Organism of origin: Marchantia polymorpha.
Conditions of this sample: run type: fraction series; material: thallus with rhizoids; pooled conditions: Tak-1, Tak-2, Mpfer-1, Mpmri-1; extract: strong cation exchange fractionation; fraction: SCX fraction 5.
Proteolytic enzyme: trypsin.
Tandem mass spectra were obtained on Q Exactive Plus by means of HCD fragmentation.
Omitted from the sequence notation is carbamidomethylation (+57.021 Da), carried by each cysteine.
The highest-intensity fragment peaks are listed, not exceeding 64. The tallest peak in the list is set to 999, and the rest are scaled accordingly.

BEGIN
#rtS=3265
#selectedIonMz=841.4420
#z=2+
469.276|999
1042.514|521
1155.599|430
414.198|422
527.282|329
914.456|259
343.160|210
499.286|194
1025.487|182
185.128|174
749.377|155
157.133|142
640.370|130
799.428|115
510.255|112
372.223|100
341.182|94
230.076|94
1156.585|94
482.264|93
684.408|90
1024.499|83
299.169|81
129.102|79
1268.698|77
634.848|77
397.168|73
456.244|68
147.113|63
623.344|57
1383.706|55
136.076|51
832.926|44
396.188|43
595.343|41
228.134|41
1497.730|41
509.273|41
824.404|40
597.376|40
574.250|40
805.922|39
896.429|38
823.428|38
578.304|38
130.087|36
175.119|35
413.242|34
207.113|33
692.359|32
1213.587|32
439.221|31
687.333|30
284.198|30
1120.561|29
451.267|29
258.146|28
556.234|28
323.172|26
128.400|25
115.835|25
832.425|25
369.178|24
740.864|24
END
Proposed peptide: ALNDLIQDDSKPPQK (0.99)
Modified residues: none
Monoisotopic mass: 1680.8683 Da
Mass error: +0.7 ppm
Bonds covered: 13 of 14
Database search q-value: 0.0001
Species: Marchantia polymorpha
Order taken from the database: P13-Q14
Assigned peaks:
* 147.11 = y1
* 372.22 = y3
* 469.28 = y4
* 597.38 = y5
* 684.41 = y6
* 799.43 = y7
* 914.46 = y8
* 1042.51 = y9
* 1155.60 = y10
* 578.30 = y10++
* 1268.70 = y11
* 634.85 = y11++
* 1383.71 = y12
* 692.36 = y12++
* 749.38 = y13++
* 805.92 = y14++
* 185.13 = b2
* 299.17 = b3
* 414.20 = b4
* 527.28 = b5
* 640.37 = b6
* 129.10 = y1-H2O
* 130.09 = y1-NH3
* 258.15 = y2-NH3
* 451.27 = y4-H2O
* 1024.50 = y9-H2O
* 1025.49 = y9-NH3
* 740.86 = y13-NH3++
* 396.19 = b4-H2O
* 397.17 = b4-NH3
* 509.27 = b5-H2O
* 510.26 = b5-NH3
* 623.34 = b6-NH3
* 157.13 = a2
* 499.29 = a5
* 832.43 = precursor-H2O++
* 832.93 = precursor-NH3++
* 228.13 = internal LN
* 230.08 = internal ND
* 323.17 = internal PPQ
* 343.16 = internal LND
* 456.24 = internal LNDL